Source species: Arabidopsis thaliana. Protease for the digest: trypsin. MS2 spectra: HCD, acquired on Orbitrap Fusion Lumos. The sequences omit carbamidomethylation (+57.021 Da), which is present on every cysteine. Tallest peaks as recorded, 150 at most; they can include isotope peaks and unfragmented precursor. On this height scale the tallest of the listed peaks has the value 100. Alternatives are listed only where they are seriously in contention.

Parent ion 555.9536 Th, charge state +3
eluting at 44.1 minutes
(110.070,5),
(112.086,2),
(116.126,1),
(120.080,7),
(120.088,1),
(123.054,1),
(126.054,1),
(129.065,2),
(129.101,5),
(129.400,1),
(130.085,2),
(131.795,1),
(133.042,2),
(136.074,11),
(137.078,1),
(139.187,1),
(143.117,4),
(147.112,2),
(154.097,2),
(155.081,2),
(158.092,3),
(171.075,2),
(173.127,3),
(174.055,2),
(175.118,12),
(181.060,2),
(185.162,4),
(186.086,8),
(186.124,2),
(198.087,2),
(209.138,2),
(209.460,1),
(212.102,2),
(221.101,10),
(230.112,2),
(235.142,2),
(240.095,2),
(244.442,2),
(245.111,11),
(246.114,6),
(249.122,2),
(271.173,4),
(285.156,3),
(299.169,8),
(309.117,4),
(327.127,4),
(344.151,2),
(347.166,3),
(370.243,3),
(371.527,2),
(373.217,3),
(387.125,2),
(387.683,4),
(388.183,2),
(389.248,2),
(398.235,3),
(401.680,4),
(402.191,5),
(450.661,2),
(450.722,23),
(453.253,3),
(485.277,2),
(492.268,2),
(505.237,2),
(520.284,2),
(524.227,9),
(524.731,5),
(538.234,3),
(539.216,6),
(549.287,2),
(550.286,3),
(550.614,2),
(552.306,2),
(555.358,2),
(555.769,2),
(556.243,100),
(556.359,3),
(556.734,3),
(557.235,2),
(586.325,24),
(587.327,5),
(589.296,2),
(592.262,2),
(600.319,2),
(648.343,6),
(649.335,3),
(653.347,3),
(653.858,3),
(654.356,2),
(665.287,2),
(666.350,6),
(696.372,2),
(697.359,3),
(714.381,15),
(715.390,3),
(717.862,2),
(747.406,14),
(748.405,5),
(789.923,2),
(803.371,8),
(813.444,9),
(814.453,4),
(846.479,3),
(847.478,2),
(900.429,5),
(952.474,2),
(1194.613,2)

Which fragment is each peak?
y_1+ 175.118, y_3+ 373.217, y_4+ 520.284, y_5+ 648.343, y_6+ 747.406, y_7+ 846.479, y_8++ 492.268, y_9++ 549.287, y_10+ 1194.613, b_3+ 344.151, y_1-NH3+ 158.092, y_10-NH3++ 589.296, y_11-NH3++ 653.347, b_2-H2O+ 198.087, b_3-NH3+ 327.127, b_6-H2O+ 665.287, b_7-H2O++ 401.680, immonium H 110.070, immonium R-NH3 112.086, immonium F 120.080, y_6+ isotope 748.405, y_7+ isotope 847.478

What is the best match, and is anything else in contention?
QSQQPNHVVQFPTR (confident)